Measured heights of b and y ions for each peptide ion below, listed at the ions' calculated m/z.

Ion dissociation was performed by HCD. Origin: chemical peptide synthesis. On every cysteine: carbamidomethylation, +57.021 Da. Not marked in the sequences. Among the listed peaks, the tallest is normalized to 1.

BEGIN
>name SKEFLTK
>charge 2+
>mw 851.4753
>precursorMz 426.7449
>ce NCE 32
M/Z | Abund | assignment
--- | --- | ---
147.113 | 0.445 | y1
216.134 | 0.248 | b2
248.160 | 0.657 | y2
345.177 | 0.122 | b3
361.245 | 0.216 | y3
383.229 | 0.152 | y6++
492.245 | 0.090 | b4
508.313 | 0.308 | y4
605.329 | 0.066 | b5
637.356 | 1.000 | y5
765.451 | 0.072 | y6
END

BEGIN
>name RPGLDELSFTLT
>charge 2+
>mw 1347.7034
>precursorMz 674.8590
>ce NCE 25
M/Z | Abund | assignment
--- | --- | ---
120.066 | 0.115 | y1
233.150 | 0.370 | y2
254.161 | 0.031 | b2
334.197 | 0.077 | y3
334.672 | 0.001 | b6++
391.214 | 0.010 | b7++
424.267 | 0.016 | b4
434.730 | 0.055 | b8++
481.266 | 0.037 | y4
508.264 | 0.112 | b9++
539.294 | 0.029 | b5
558.788 | 1.000 | b10++
568.298 | 0.013 | y5
615.330 | 0.345 | b11++
668.336 | 0.034 | b6
681.382 | 0.003 | y6
781.420 | 0.151 | b7
868.452 | 0.159 | b8
1015.521 | 0.285 | b9
1116.568 | 0.563 | b10
1192.610 | 0.002 | y11
1229.652 | 0.064 | b11
END

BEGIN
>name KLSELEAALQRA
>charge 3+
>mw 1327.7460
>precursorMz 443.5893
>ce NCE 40
M/Z | Abund | assignment
--- | --- | ---
242.186 | 0.078 | b2
244.153 | 0.064 | y4++
246.156 | 0.133 | y2
279.672 | 0.009 | y5++
329.218 | 0.039 | b3
374.215 | 0.799 | y3
458.261 | 0.224 | b4
487.299 | 1.000 | y4
542.306 | 0.007 | b10++
558.336 | 0.714 | y5
571.345 | 0.209 | b5
629.373 | 0.443 | y6
700.388 | 0.147 | b6
758.416 | 0.059 | y7
771.425 | 0.071 | b7
842.462 | 0.021 | b8
END

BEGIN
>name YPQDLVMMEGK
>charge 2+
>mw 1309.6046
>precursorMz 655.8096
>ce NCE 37
M/Z | Abund | assignment
--- | --- | ---
147.113 | 0.247 | y1
204.134 | 1.000 | y2
261.123 | 0.195 | b2
333.177 | 0.476 | y3
389.182 | 0.069 | b3
464.217 | 0.618 | y4
504.209 | 0.126 | b4
525.752 | 0.008 | y9++
574.278 | 0.236 | y10++
595.258 | 0.814 | y5
617.293 | 0.064 | b5
694.326 | 0.368 | y6
716.361 | 0.073 | b6
807.410 | 0.251 | y7
847.402 | 0.039 | b7
922.437 | 0.532 | y8
1050.496 | 0.241 | y9
1147.549 | 0.067 | y10
END

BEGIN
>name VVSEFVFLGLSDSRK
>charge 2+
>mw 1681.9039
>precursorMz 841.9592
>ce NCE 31
M/Z | Abund | assignment
--- | --- | ---
147.113 | 0.228 | y1
199.144 | 0.315 | b2
286.176 | 0.110 | b3
390.246 | 0.252 | y3
415.219 | 0.150 | b4
562.287 | 0.327 | b5
592.305 | 0.238 | y5
634.854 | 0.172 | y11++
661.356 | 0.108 | b6
705.389 | 0.259 | y6
742.891 | 0.371 | y13++
762.410 | 1.000 | y7
792.425 | 0.186 | y14++
875.495 | 0.594 | y8
1022.563 | 0.808 | y9
1121.631 | 0.494 | y10
1268.700 | 0.307 | y11
1484.774 | 0.269 | y13
END

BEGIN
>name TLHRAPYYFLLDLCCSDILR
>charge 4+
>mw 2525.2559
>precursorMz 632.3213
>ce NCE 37
M/Z | Abund | assignment
--- | --- | ---
175.119 | 0.416 | y1
215.139 | 0.109 | b2
288.203 | 0.192 | y2
352.198 | 0.060 | b3
382.192 | 0.050 | y6++
401.287 | 0.445 | y3
420.230 | 0.152 | b7++
462.207 | 0.096 | y7++
501.761 | 0.671 | b8++
508.299 | 0.126 | b4
516.314 | 0.269 | y4
575.296 | 0.952 | b9++
579.336 | 0.112 | b5
603.346 | 0.669 | y5
631.838 | 0.417 | b10++
688.380 | 0.092 | b11++
745.893 | 0.244 | b12++
763.377 | 1.000 | y6
839.452 | 0.225 | b7
923.407 | 0.391 | y7
1002.516 | 0.432 | b8
1036.491 | 0.046 | y8
1149.584 | 0.350 | b9
1262.668 | 0.080 | b10
1490.779 | 0.061 | b12
END

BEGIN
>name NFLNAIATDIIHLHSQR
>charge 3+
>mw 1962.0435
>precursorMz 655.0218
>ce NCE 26
M/Z | Abund | assignment
--- | --- | ---
175.119 | 0.022 | y1
262.119 | 0.423 | b2
303.178 | 0.016 | y2
375.203 | 0.344 | b3
389.209 | 0.022 | y6++
390.210 | 0.063 | y3
445.751 | 0.009 | y7++
489.246 | 0.041 | b4
502.293 | 0.042 | y8++
527.268 | 0.110 | y4
559.807 | 0.025 | y9++
560.283 | 0.101 | b5
610.331 | 0.133 | y10++
640.353 | 0.081 | y5
645.849 | 0.529 | y11++
673.367 | 0.013 | b6
702.391 | 0.471 | y12++
737.910 | 0.379 | y13++
777.411 | 0.167 | y6
787.428 | 0.035 | b14++
794.931 | 1.000 | y14++
851.473 | 0.886 | y15++
890.495 | 0.081 | y7
925.008 | 0.019 | y16++
1003.580 | 0.028 | y8
1118.607 | 0.034 | y9
1219.654 | 0.046 | y10
1290.691 | 0.054 | y11
END